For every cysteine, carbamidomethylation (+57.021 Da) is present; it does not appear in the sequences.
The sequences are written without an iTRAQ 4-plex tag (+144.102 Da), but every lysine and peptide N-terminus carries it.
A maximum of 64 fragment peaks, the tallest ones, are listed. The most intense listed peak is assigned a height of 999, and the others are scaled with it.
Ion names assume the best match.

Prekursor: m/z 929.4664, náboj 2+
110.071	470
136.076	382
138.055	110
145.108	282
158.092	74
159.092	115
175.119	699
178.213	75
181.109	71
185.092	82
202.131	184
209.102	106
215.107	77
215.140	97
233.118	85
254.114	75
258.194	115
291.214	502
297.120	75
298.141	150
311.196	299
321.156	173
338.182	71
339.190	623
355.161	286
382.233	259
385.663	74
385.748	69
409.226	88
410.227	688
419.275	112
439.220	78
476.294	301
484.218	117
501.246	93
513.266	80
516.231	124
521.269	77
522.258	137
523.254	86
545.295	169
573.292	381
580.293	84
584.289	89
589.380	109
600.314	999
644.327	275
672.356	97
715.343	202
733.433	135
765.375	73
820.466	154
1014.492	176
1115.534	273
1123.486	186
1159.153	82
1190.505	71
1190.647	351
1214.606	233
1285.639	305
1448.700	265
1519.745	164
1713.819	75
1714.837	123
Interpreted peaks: 175.119 = y1 +R; 338.182 = y2 +Y; 501.246 = y3 +Y; 600.314 = y4 +V; 715.343 = y5 +D; 1014.492 = y8 +GLE; 1115.534 = y9 +T; 1214.606 = y10 +V; 1285.639 = y11 +A; 1448.700 = y12 +Y; 1519.745 = y13 +A; 202.131 = b1 +G; 339.190 = b2 +H; 410.227 = b3 +A; 573.292 = b4 +Y; 644.327 = b5 +A; 158.092 = y1-NH3; 321.156 = y2-NH3; 484.218 = y3-NH3; 311.196 = a2; 382.233 = a3; 545.295 = a4; 181.109 = HA-CO internal; 209.102 = HA internal; 110.071 = imm H; 136.076 = imm Y; 145.108 = intact tag
Top hit: GHAYAVTGLEDVYYR
Est. probability: 0.99
Monoisotopic mass: 1856.9179 Da
Precursor mass error: +0.2 ppm
Matched intensity: 63%
From protein: Calpain-11 (Capn11, Q6J756)
Location: 271-285
Protein's organism: Mus musculus
Observed mass: 1856.918 Da

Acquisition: Sample species: Mus musculus. Experimental condition: material: sperm; itraq mix: Cmtm4 knockout and wild type. Protein cleavage by trypsin. Run on Q Exactive.